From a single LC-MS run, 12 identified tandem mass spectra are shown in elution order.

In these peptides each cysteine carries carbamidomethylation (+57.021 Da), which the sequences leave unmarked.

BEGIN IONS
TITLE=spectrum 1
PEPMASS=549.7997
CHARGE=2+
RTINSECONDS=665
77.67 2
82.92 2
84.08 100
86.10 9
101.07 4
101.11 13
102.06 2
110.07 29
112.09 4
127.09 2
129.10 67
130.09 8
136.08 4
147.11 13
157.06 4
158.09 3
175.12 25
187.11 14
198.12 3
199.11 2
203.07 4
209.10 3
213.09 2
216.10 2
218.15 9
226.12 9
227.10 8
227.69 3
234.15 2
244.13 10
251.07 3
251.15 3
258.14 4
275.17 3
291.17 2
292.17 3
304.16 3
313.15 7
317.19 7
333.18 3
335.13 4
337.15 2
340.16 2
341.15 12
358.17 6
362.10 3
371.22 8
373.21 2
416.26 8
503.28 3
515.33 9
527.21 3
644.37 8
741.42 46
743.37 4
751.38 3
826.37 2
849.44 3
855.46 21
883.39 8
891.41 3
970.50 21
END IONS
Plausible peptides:
* KDNPEVVAAR: 0.99
Protein's organism: Myxococcus xanthus
Order not shown by the fragments: none
Marked peaks: y1 175.12 | y3 317.19 | y4 416.26 | y5 515.33 | y6 644.37 | y7 741.42 | y7 2+ 371.22 | y8 855.46 | y9 970.50 | b2 244.13 | b3 358.17 | y1-NH3 158.09 | b2-H2O 226.12 | b2-NH3 227.10 | b3-H2O 340.16 | b3-NH3 341.15 | a1 101.11 | immonium K-NH3 84.08 | immonium E 102.06 | immonium R-NH3 112.09

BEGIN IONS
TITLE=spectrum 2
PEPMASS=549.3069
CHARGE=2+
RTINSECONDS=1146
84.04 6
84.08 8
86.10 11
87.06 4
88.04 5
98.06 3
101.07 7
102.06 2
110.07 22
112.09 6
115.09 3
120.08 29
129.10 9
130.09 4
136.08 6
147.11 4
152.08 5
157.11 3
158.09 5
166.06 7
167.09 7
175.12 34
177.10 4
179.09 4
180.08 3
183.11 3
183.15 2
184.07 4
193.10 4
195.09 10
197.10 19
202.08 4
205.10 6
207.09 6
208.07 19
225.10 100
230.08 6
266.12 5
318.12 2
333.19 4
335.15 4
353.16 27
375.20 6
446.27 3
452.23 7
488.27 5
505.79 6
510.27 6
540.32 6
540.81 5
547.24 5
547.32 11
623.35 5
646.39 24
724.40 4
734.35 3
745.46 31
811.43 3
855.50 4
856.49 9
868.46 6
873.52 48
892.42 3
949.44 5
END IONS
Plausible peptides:
* SHQVVTLSAR: 0.99
Protein's organism: Myxococcus xanthus
Order not shown by the fragments: S8-A9
Marked peaks: y1 175.12 | y3 333.19 | y4 446.27 | y5 547.32 | y6 646.39 | y7 745.46 | y8 873.52 | y9 2+ 505.79 | b2 225.10 | b3 353.16 | b4 452.23 | y1-H2O 157.11 | y1-NH3 158.09 | y8-H2O 855.50 | y8-NH3 856.49 | b2-H2O 207.09 | b3-H2O 335.15 | a2 197.10 | HQ internal 266.12 | immonium Q-NH3 84.04 | immonium L/I 86.10 | immonium Q 101.07 | immonium H 110.07 | immonium R-NH3 112.09

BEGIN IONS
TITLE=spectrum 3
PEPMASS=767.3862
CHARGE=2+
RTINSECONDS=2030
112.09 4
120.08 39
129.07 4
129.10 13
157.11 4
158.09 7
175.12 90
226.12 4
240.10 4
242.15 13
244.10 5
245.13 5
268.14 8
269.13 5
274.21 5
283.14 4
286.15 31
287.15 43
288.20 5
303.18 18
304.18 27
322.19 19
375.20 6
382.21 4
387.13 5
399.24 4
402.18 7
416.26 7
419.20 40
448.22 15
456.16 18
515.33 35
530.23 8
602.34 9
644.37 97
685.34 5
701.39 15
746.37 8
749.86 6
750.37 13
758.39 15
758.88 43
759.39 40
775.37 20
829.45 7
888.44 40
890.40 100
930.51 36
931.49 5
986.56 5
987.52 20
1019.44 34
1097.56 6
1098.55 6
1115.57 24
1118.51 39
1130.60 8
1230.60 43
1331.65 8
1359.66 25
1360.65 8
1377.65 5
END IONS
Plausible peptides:
* FRDQVEDEVIQR: 0.99
Protein's organism: Myxococcus xanthus
Order not shown by the fragments: F1-R2
Marked peaks: y1 175.12 | y2 303.18 | y3 416.26 | y4 515.33 | y5 644.37 | y6 759.39 | y7 888.44 | y8 987.52 | y9 1115.57 | y10 1230.60 | b2 304.18 | b3 419.20 | b6 775.37 | b7 890.40 | b8 1019.44 | b9 1118.51 | b11 1359.66 | y1-H2O 157.11 | y1-NH3 158.09 | y2-NH3 286.15 | y3-NH3 399.24 | y9-H2O 1097.56 | y9-NH3 1098.55 | y11-NH3 2+ 685.34 | b2-NH3 287.15 | b3-NH3 402.18 | b4-NH3 530.23 | p-H2O 2+ 758.39 | p-NH3 2+ 758.88 | IQ internal 242.15 | immonium R-NH3 112.09 | immonium F 120.08
Apparently also in the isolation window: EQM[Oxidation]SLTQVQVAER, 2+, precursor 767.88. Ions: y3 375.20 | y6 701.39 | y7 829.45 | y8 930.51 | b12 1360.65

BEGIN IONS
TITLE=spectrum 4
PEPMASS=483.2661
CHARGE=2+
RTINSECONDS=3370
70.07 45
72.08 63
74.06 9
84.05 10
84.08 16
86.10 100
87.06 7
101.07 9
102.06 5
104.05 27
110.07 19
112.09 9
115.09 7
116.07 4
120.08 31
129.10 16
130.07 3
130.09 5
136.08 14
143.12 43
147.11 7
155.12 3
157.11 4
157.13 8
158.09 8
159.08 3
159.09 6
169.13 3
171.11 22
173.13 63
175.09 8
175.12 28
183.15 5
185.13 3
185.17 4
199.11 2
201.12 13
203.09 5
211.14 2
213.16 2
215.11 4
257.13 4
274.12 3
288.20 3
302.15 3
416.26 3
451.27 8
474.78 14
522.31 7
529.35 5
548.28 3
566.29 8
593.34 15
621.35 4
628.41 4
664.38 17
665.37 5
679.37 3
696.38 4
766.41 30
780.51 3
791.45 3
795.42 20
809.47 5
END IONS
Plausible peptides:
* AVMAASFLR: 0.99
Protein's organism: Myxococcus xanthus
Order not shown by the fragments: A1-V2, S6-F7
Marked peaks: y1 175.12 | y2 288.20 | y4 522.31 | y5 593.34 | y6 664.38 | y7 795.42 | b2 171.11 | b3 302.15 | y1-H2O 157.11 | y1-NH3 158.09 | a2 143.12 | AS internal 159.08 | MA-CO internal 175.09 | MA internal 203.09 | MAA internal 274.12 | immonium V 72.08 | immonium L/I 86.10 | immonium M 104.05 | immonium R-NH3 112.09 | immonium F 120.08

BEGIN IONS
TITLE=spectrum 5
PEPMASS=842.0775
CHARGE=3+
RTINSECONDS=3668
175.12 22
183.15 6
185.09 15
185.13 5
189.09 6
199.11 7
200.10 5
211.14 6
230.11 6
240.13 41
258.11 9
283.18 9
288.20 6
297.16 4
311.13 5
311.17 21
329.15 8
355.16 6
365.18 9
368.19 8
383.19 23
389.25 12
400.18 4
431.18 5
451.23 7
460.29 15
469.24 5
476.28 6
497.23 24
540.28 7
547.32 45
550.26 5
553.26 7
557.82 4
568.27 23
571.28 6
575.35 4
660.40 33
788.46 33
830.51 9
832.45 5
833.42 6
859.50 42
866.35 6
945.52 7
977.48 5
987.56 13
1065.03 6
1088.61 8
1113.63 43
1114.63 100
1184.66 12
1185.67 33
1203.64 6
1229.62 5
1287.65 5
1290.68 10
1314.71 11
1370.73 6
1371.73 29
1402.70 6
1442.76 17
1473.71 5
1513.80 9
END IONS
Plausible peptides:
* STPSPTPSSSTGFSDTQAQLSATLR: 0.99
Protein's organism: Myxococcus xanthus
Order not shown by the fragments: S1-T2, P3-T6, P7-F13
Marked peaks: y1 175.12 | y2 288.20 | y3 389.25 | y4 460.29 | y5 547.32 | y6 660.40 | y7 788.46 | y8 859.50 | y9 987.56 | y10 1088.61 | y11 1203.64 | y12 1290.68 | y19 2+ 977.48 | b2 189.09 | b6 571.28 | b4-H2O 355.16 | b6-H2O 553.26 | TPSP internal 383.19

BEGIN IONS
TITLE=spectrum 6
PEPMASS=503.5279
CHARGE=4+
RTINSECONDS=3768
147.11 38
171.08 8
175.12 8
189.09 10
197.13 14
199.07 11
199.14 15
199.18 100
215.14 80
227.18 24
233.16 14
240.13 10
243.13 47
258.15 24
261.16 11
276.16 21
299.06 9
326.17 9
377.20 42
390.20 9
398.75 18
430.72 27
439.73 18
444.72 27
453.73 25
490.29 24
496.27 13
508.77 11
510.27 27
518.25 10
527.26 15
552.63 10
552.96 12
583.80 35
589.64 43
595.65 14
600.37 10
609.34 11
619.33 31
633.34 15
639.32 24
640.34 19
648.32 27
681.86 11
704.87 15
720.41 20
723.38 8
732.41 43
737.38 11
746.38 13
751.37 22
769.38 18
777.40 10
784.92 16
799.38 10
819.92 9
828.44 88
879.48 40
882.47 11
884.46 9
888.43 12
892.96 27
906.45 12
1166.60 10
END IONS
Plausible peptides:
* ILESEGRPLHFLEITEK: 0.99
Protein's organism: Myxococcus xanthus
Order not shown by the fragments: G6-P8
Marked peaks: y1 147.11 | y2 276.16 | y3 377.20 | y4 490.29 | y5 619.33 | y6 732.41 | y7 879.48 | y8 2+ 508.77 | y12 2+ 720.41 | y13 2+ 784.92 | y14 2+ 828.44 | y14 3+ 552.63 | y15 2+ 892.96 | y15 3+ 595.65 | y16 3+ 633.34 | b2 227.18 | b8 882.47 | b11 2+ 640.34 | y2-H2O 258.15 | y14-NH3 2+ 819.92 | y15-NH3 2+ 884.46 | a2 199.18 | IT-H2O internal 197.13 | IT internal 215.14 | FL-CO internal 233.16 | LE internal 243.13 | FL internal 261.16 | FLE internal 390.20 | HFLE internal 527.26 | y14 3+ isotope 552.96

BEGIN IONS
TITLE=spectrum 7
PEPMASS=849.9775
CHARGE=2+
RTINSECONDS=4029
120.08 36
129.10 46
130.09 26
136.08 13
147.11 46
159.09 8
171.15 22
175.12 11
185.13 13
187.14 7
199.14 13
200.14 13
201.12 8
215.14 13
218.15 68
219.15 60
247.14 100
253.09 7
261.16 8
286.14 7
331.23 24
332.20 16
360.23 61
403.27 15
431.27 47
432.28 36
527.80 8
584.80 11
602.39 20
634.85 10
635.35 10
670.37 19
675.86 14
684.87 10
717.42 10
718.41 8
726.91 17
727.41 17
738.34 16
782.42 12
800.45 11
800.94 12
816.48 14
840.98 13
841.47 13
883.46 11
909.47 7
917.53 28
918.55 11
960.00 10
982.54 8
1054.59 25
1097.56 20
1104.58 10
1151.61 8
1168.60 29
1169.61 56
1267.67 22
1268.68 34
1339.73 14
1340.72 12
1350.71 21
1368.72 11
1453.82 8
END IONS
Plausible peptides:
* VFLAVDHTVDAVTLAK: 0.99
Protein's organism: Myxococcus xanthus
Order not shown by the fragments: none
Marked peaks: y1 147.11 | y2 218.15 | y3 331.23 | y4 432.28 | y6 602.39 | y7 717.42 | y8 816.48 | y9 917.53 | y10 1054.59 | y10 2+ 527.80 | y11 1169.61 | y12 1268.68 | y12 2+ 634.85 | y13 1339.73 | y13 2+ 670.37 | y14 2+ 726.91 | y15 2+ 800.45 | b2 247.14 | b3 360.23 | b4 431.27 | b7 782.42 | b8 883.46 | b9 982.54 | b10 1097.56 | b11 1168.60 | b11 2+ 584.80 | b12 1267.67 | b13 1368.72 | b13 2+ 684.87 | y1-H2O 129.10 | y1-NH3 130.09 | y2-H2O 200.14 | y2-NH3 201.12 | y11-H2O 1151.61 | b13-H2O 1350.71 | b13-H2O 2+ 675.86 | a2 219.15 | a4 403.27 | a13 1340.72 | p-H2O 2+ 840.98 | p-NH3 2+ 841.47 | LA internal 185.13 | TL-CO internal 187.14 | TL internal 215.14 | DH internal 253.09 | FL internal 261.16 | AVD internal 286.14 | FLA internal 332.20 | immonium F 120.08 | y14 2+ isotope 727.41

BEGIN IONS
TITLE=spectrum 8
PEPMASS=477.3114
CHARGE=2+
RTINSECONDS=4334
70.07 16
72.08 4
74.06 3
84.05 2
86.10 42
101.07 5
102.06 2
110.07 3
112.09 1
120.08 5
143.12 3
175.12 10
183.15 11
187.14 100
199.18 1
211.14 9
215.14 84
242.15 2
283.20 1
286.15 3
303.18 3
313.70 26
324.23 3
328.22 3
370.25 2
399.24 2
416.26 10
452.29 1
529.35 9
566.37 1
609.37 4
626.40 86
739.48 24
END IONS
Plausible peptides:
* TLLPLLQR: 0.99
Protein's organism: Myxococcus xanthus
Order not shown by the fragments: T1-L2
Marked peaks: y1 175.12 | y2 303.18 | y3 416.26 | y4 529.35 | y5 626.40 | y5 2+ 313.70 | y6 739.48 | y6 2+ 370.25 | b2 215.14 | b3 328.22 | y2-NH3 286.15 | y3-NH3 399.24 | y5-NH3 609.37 | a1 74.06 | a2 187.14 | LP-CO internal 183.15 | LP internal 211.14 | LQ internal 242.15 | LLP internal 324.23 | PLLQ internal 452.29 | immonium P 70.07 | immonium Q-NH3 84.05 | immonium L/I 86.10 | immonium Q 101.07 | immonium R-NH3 112.09

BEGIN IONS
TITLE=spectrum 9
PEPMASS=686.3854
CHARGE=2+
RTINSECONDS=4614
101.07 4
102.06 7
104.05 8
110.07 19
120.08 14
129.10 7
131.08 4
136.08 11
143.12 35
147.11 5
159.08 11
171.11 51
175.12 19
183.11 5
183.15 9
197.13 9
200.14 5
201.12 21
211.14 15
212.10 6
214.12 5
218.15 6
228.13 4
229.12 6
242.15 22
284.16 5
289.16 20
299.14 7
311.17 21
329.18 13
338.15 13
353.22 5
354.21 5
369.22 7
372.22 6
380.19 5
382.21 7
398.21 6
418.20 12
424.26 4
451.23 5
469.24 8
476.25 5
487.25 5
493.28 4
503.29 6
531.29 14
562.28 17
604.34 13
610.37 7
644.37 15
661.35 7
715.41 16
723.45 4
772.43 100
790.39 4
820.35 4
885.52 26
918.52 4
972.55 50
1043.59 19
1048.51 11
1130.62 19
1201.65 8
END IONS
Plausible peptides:
* GLASASIGALLENR: 0.99
Protein's organism: Myxococcus xanthus
Order not shown by the fragments: G1-L2
Marked peaks: y1 175.12 | y2 289.16 | y3 418.20 | y4 531.29 | y5 644.37 | y6 715.41 | y7 772.43 | y8 885.52 | y9 972.55 | y10 1043.59 | y11 1130.62 | y12 1201.65 | b2 171.11 | b3 242.15 | b4 329.18 | b6 487.25 | b4-H2O 311.17 | b5-H2O 382.21 | b6-H2O 469.24 | a2 143.12 | AS-CO internal 131.08 | AS internal 159.08 | SI-H2O internal 183.11 | SI internal 201.12 | immonium E 102.06
Apparently also in the isolation window: EAHPGMAFVDGDAHGFVVLEVGGTEAK, 4+, precursor 685.83. Ions: y1 147.11 | y2 218.15 | b3 338.15 | y6 562.28 | y7 661.35 | y8 790.39

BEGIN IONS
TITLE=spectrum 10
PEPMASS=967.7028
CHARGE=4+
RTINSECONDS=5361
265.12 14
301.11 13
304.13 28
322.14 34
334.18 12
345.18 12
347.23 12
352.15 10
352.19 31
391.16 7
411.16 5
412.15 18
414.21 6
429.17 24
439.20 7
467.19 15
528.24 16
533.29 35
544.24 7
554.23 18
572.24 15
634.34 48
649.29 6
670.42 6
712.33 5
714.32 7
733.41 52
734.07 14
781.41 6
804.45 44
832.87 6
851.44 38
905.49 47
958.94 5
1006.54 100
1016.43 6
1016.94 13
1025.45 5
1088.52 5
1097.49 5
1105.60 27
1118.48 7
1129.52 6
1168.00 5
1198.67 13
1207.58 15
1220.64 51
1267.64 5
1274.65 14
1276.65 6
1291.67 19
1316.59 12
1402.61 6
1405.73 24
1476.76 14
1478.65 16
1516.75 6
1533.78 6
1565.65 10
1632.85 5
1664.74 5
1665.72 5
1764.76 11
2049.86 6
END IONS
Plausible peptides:
* GYTYSPYSDVSTHLEDAYWVQNADVTTAVTGESLK: 0.90
Protein's organism: Myxococcus xanthus
Order not shown by the fragments: G1-T3, Y4-S5, P6-Y18, G31-E32, S33-K35
Marked peaks: y3 347.23 | y5 533.29 | y6 634.34 | y7 733.41 | y8 804.45 | y9 905.49 | y10 1006.54 | y11 1105.60 | y12 1220.64 | y13 1291.67 | y14 1405.73 | y15 1533.78 | y16 1632.85 | b3 322.14 | b5 572.24 | b18 2049.86 | b18 2+ 1025.45 | b19 2+ 1118.48 | y13-NH3 1274.65 | y15-NH3 1516.75 | b3-H2O 304.13 | b4-H2O 467.19 | b5-H2O 554.23 | b18-H2O 2+ 1016.43 | a5 544.24 | YT internal 265.12 | NAD internal 301.11 | TYS internal 352.15 | WVQ internal 414.21 | QNAD internal 429.17 | b18-H2O 2+ isotope 1016.94

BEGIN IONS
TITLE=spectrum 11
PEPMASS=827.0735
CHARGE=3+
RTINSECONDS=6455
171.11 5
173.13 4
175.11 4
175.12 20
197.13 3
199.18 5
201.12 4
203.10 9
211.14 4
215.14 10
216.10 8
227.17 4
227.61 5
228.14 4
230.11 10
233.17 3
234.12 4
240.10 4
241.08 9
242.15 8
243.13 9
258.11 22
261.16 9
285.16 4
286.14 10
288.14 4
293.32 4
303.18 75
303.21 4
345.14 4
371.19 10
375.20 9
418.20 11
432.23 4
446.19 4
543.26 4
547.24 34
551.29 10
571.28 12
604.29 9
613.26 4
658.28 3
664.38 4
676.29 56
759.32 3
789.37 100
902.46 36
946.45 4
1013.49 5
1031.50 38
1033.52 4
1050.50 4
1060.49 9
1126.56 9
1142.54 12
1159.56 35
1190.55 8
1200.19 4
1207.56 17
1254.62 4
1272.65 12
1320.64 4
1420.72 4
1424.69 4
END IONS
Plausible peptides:
* TTTNETQGLNFLQEIIEEDQR: 0.99
Protein's organism: Myxococcus xanthus
Order not shown by the fragments: T3-E5, T6-L9
Marked peaks: y1 175.12 | y2 303.18 | y3 418.20 | y5 676.29 | y6 789.37 | y7 902.46 | y8 1031.50 | y9 1159.56 | y10 1272.65 | b2 203.10 | b5 547.24 | b9 946.45 | b10 1060.49 | b11 1207.56 | b12 1320.64 | y5-H2O 658.28 | y8-H2O 1013.49 | y9-NH3 1142.54 | y9-H2O 2+ 571.28 | b3-H2O 286.14 | b7-NH3 759.32 | a2 175.11 | GL internal 171.11 | II-CO internal 199.18 | EI-CO internal 215.14 | TN internal 216.10 | II internal 227.17 | LN internal 228.14 | TQ internal 230.11 | FL-CO internal 233.17 | QE-H2O internal 240.10 | LQ internal 242.15 | EI internal 243.13 | QE internal 258.11 | FL internal 261.16 | GLN internal 285.16 | TNE internal 345.14 | LQE internal 371.19 | LNF internal 375.20 | GLNF internal 432.23 | TTNE internal 446.19

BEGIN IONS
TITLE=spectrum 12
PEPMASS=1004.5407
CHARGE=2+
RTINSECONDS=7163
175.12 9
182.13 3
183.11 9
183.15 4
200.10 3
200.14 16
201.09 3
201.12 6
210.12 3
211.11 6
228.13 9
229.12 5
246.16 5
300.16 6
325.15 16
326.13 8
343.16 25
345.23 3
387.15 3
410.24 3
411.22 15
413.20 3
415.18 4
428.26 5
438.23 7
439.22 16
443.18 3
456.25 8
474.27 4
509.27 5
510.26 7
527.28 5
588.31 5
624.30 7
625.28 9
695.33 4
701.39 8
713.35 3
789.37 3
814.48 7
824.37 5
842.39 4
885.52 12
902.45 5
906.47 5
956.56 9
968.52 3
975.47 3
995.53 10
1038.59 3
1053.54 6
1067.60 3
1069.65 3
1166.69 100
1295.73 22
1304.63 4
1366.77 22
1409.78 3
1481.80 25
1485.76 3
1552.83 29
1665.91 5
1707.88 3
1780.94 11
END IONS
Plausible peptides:
* QVDIADAEPLAALLNEVAR: 0.99
Protein's organism: Myxococcus xanthus
Order not shown by the fragments: Q1-V2
Marked peaks: y1 175.12 | y2 246.16 | y3 345.23 | y4 474.27 | y5 588.31 | y6 701.39 | y7 814.48 | y8 885.52 | y9 956.56 | y10 1069.65 | y11 1166.69 | y12 1295.73 | y13 1366.77 | y14 1481.80 | y15 1552.83 | y16 1665.91 | y17 1780.94 | b2 228.13 | b3 343.16 | b4 456.25 | b5 527.28 | b7 713.35 | b8 842.39 | b2-H2O 210.12 | b2-NH3 211.11 | b3-H2O 325.15 | b3-NH3 326.13 | b4-H2O 438.23 | b4-NH3 439.22 | b5-H2O 509.27 | b5-NH3 510.26 | b6-H2O 624.30 | b6-NH3 625.28 | b7-H2O 695.33 | b8-H2O 824.37 | a2 200.14 | p-H2O 2+ 995.53 | AE internal 201.09 | DI-CO internal 201.12 | DI internal 229.12 | DIA internal 300.16 | ADAE internal 387.15 | AEPL internal 411.22 | DIAD internal 415.18

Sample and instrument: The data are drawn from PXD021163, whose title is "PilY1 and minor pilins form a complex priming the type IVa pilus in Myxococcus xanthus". organism=Myxococcus xanthus DK 1622. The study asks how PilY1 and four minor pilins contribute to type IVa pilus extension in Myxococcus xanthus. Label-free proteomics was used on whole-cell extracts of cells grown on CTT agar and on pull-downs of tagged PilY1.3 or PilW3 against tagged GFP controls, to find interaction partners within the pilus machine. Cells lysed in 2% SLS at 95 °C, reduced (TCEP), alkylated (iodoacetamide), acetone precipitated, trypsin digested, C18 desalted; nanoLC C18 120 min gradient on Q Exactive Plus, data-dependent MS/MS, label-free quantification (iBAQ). Sample details: strain: DK1622 derivative. Proteolysis was carried out with trypsin.